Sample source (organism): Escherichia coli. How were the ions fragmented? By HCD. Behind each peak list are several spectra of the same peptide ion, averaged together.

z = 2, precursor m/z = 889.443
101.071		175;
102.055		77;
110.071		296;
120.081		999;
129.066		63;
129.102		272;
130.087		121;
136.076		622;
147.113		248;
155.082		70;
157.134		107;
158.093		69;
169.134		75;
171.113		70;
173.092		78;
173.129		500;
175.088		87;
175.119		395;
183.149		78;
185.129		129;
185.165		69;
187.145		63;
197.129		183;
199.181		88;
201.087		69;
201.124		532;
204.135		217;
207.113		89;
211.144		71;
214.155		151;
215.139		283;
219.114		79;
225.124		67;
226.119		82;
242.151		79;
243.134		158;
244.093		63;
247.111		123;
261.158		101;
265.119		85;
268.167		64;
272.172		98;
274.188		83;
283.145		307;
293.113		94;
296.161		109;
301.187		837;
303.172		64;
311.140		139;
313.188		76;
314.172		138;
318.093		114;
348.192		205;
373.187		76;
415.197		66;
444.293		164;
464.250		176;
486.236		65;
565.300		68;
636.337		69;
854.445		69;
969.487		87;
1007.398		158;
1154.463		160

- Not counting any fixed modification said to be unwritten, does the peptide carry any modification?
  No modification to report.

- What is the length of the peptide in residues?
  It contains 16 residues.

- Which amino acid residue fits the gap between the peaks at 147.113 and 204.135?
  Gap of 57.022 observed, consistent with residue mass 57.021 for glycine (G).

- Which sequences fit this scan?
  SLFYEQGVFAATYPGK
ID confidence: 99%

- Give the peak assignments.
  120.081 Imm-F, 301.187 y3, 136.076 Imm-Y, 201.124 b2, 173.129 a2, 283.145 internal-FY-28, 129.102 y1-18, 147.113 y1, 204.135 y2, 348.192 b3, 464.250 y4, 101.071 Imm-Q, 311.140 internal-FY, 247.111 internal-TY-18, 130.087 y1-17, 261.158 internal-LF, 293.113 internal-YE, 265.119 internal-TY, 219.114 internal-FA, 173.092 internal-AT, 102.055 Imm-E, 155.082 internal-PG, 854.445 y8, 636.337 y6, 565.300 y5

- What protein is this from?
  Acetolactate synthase isozyme 1 large subunit (ilvB, P08142), residues 482 to 497.

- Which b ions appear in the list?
  b2 and b3.

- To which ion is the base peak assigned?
  The signal at m/z 120.081 is annotated Imm-F: the immonium ion of phenylalanine.